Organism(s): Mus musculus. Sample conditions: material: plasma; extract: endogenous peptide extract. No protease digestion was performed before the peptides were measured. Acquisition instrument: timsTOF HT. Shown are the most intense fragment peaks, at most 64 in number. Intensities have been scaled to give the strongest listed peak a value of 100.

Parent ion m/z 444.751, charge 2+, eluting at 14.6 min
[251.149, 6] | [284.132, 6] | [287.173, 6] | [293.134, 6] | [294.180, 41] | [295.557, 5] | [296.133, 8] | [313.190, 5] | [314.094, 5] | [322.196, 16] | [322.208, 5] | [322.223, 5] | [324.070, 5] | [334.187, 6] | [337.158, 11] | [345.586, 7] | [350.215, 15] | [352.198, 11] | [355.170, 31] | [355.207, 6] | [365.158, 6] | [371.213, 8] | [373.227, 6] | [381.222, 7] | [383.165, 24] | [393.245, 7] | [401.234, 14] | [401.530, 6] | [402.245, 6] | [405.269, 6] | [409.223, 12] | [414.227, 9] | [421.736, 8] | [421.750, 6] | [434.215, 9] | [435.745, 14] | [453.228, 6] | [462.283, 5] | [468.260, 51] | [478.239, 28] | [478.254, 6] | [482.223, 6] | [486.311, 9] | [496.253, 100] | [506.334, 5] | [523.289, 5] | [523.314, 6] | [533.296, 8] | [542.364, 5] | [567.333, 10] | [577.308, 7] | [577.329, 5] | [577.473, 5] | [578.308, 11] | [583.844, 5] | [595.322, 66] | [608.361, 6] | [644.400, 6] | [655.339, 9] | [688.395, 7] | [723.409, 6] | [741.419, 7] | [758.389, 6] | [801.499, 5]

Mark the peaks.
294.180 y2 +KF; 393.245 y3 +V; 506.334 y4 +L; 322.196 y5^2+ +H; 401.234 y7^2+ +GT; 383.165 b4; 496.253 b5 +L; 595.322 b6 +V; 723.409 b7 +K; 365.158 b4-H2O; 478.239 b5-H2O; 577.308 b6-H2O; 355.170 a4; 435.745 prec-H2O^2+; 251.149 internal-HL; 296.133 internal-GTH; 334.187 internal-THL-H2O; 350.215 internal-HLV; 352.198 internal-THL

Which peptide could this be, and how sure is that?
{"SGTHLVKF": "99%"}

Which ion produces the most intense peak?
That peak, m/z 496.253, is b5: the first 5 residues (SGTHL), charge 1+.

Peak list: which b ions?
b4, b5, b6 and b7.